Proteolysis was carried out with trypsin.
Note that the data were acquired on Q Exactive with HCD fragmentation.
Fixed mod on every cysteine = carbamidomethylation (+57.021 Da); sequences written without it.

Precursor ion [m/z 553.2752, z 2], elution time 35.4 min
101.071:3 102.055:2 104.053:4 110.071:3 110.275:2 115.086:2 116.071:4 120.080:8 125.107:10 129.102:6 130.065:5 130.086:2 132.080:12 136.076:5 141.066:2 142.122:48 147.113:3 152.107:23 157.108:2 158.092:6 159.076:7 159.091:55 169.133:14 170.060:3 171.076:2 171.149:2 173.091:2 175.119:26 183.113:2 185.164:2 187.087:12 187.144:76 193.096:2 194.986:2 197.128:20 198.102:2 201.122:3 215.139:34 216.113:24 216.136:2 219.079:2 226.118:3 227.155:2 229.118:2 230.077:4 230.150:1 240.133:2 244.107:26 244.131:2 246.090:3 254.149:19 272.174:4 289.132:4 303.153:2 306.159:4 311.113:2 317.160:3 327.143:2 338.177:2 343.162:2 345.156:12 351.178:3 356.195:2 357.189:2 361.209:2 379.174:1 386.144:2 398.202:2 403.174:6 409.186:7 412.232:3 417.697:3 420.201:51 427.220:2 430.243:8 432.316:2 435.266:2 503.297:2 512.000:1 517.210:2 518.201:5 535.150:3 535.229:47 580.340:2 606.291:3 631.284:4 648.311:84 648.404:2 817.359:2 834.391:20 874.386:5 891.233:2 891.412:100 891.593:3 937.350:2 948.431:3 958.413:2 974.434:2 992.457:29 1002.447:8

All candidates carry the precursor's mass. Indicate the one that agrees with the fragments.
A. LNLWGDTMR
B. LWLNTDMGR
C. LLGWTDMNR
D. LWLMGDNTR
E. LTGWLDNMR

Answer: E
Matching b and y ions: 3 for A, 2 for B, 4 for C, 2 for D and 10 for E.

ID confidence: confident
Peak labels: 175.12 y1, 306.16 y2, 420.20 y3, 535.23 y4, 648.31 y5, 834.39 y6, 417.70 y6++, 891.41 y7, 992.46 y8, 215.14 b2, 157.11 y1-H2O, 158.09 y1-NH3, 289.13 y2-NH3, 403.17 y3-NH3, 518.20 y4-NH3, 631.28 y5-NH3, 817.36 y6-NH3, 409.19 y6-NH3++, 874.39 y7-NH3, 197.13 b2-H2O, 254.15 b3-H2O, 187.14 a2, 141.07 int(TG-H2O), 159.08 int(TG), 201.12 int(LD-CO), 216.11 int(GW-CO), 229.12 int(LD), 230.08 int(DN), 244.11 int(GW), 246.09 int(NM), 327.14 int(TGW-H2O), 343.16 int(LDN), 345.16 int(TGW), 357.19 int(GWL), 104.05 Imm-M, 159.09 Imm-W